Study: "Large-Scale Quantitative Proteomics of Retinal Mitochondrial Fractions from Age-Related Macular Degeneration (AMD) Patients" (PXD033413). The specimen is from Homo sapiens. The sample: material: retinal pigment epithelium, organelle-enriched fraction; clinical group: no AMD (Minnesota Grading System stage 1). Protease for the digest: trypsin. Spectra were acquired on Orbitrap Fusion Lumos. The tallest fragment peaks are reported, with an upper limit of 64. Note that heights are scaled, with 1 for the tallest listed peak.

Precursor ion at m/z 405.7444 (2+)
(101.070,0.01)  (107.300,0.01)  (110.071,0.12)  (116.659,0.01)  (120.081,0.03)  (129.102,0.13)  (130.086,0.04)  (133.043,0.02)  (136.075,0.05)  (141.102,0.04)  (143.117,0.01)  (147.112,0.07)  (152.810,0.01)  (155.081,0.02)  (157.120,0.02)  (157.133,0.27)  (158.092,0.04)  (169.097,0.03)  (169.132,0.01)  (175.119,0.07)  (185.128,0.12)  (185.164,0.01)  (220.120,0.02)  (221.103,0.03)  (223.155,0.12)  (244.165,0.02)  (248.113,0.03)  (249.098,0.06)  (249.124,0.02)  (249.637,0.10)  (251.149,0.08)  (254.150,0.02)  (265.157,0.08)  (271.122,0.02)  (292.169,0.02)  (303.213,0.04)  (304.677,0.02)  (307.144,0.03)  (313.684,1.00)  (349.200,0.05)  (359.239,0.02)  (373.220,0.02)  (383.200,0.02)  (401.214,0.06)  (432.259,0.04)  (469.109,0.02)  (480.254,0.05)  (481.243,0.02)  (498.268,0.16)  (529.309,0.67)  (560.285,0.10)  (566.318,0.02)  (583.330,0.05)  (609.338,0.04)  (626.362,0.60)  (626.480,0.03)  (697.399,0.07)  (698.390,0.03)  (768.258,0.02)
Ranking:
1. IAPPERK: 99%
Calculated monoisotopic mass: 809.4759 Da
Precursor error: -2.1 ppm
Bond coverage: 6 of 6
Marked peaks: 147.112 is y1, 303.213 is y2, 432.259 is y3, 529.309 is y4, 265.157 is y4++, 626.362 is y5, 313.684 is y5++, 697.399 is y6, 349.200 is y6++, 185.128 is b2, 129.102 is y1-H2O, 130.086 is y1-NH3, 609.338 is y5-NH3, 304.677 is y5-H2O++, 157.133 is a2, 141.102 is int(AP-CO), 169.097 is int(AP), 383.200 is int(PER), 480.254 is int(PPER)